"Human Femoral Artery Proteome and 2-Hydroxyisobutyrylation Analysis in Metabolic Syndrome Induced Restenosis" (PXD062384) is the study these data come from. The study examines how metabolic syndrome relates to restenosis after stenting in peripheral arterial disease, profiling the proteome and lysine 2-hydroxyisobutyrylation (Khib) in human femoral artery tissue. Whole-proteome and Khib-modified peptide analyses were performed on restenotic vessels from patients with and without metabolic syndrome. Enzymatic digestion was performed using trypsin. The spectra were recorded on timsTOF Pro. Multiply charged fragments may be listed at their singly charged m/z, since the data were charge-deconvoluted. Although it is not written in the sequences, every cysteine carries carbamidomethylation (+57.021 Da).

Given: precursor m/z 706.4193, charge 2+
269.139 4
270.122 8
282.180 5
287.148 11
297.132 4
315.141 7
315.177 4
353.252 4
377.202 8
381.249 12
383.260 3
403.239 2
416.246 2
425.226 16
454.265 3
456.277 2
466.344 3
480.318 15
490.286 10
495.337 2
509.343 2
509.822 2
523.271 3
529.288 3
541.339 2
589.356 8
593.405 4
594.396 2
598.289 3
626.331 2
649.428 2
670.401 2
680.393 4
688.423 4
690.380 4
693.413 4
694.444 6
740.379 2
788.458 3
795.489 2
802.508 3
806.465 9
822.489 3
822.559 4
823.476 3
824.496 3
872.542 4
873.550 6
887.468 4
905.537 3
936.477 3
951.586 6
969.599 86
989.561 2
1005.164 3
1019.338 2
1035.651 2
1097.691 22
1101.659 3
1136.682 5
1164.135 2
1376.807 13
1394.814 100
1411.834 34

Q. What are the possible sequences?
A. QWKPALVVLTEK
Match probability: 99%

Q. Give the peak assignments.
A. 969.60 y9, 1411.83 prec, 1097.69 y10, 425.23 b3-H2O, 480.32 int(PALVV), 381.25 int(PALV), 287.15 a2, 490.29 y4, 806.47 b7-NH3, 377.20 y3, 589.36 y5, 315.14 b2, 951.59 y9-H2O, 282.18 int(PAL), 1136.68 b10, 688.42 y6, 872.54 y8, 593.41 int(PALVVL), 297.13 b2-H2O, 823.48 b7, 523.27 b4-NH3, 905.54 b8-NH3, 795.49 a7, 1035.65 b9, 670.40 y6-H2O, 403.24 b7-H2O++

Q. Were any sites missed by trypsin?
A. No, none.

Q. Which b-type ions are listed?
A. b2, b7, b9 and b10.

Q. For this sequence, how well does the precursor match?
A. Calc. m/z 706.4190, error +0.4 ppm.

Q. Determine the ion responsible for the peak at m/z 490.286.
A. At m/z 490.286: y4, corresponding to the last 4 residues (LTEK), charge 1+.